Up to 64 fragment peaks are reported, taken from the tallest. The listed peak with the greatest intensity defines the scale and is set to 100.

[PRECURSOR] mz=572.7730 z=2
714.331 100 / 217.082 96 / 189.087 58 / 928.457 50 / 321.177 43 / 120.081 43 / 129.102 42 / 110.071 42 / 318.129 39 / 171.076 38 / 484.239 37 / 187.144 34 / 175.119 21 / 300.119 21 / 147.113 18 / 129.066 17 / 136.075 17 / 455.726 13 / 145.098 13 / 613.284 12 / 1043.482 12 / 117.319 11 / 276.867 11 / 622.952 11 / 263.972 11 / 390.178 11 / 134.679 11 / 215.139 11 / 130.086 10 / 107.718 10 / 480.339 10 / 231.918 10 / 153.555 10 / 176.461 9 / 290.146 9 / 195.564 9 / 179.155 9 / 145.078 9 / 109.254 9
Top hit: TDTLTEYSSK (0.99)
Modified residues: none; Calculated mass: 1143.5295 Da; Error: +1.7 ppm; Matched intensity: 65%; From protein: Adhesion G protein-coupled receptor L3 (ADGRL3, Q9HAR2); Protein positions: 179-188; Residues whose order the peaks leave open: none
Peaks accounted for: y1 (147.113), y3 (321.177), y4 (484.239), y5 (613.284), y6 (714.331), y8 (928.457), y9 (1043.482), b2 (217.082), b3 (318.129), y1-H2O (129.102), y1-NH3 (130.086), y8-H2O²⁺ (455.726), b3-H2O (300.119), a2 (189.087), int TL-CO (187.144), int TL (215.139), imm Y (136.075)

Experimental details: The origin of the sample is Homo sapiens. Conditions of this sample: material: cerebrospinal fluid. Protease: trypsin. Instrument used: Q Exactive HF.